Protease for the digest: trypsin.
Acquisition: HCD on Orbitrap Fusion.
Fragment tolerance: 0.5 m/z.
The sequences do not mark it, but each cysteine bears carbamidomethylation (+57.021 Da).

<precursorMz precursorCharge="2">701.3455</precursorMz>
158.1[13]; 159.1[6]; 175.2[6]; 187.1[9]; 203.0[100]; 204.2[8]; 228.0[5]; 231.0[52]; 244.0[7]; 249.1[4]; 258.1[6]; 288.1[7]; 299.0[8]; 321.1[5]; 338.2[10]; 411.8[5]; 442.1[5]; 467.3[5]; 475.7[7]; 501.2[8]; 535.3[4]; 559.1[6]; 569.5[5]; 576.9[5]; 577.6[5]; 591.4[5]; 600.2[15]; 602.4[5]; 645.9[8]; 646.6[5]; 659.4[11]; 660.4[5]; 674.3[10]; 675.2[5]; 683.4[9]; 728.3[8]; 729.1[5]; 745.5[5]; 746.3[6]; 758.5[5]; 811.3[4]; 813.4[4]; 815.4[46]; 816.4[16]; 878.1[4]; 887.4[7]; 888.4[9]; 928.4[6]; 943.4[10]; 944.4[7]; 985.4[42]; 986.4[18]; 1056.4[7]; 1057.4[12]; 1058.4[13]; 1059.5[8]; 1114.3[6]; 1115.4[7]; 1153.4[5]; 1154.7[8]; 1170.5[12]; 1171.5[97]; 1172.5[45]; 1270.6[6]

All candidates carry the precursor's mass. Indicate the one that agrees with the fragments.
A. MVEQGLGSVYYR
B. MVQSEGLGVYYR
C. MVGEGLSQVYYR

Final answer: C, MVGEGLSQVYYR. Matches among the b and y ions: 7 for A, 8 for B and 14 for C.

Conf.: 99%
What each peak is:
  175.2 y1
  338.2 y2
  501.2 y3
  600.2 y4
  728.3 y5
  815.4 y6
  928.4 y7
  985.4 y8
  1171.5 y10
  1270.6 y11
  231.0 b2
  288.1 b3
  674.3 b7
  158.1 y1-17
  321.1 y2-17
  1153.4 y10-18
  203.0 a2
  675.2 b7 M+1
  729.1 y5 M+1
  816.4 y6 M+1
  986.4 y8 M+1
  1172.5 y10 M+1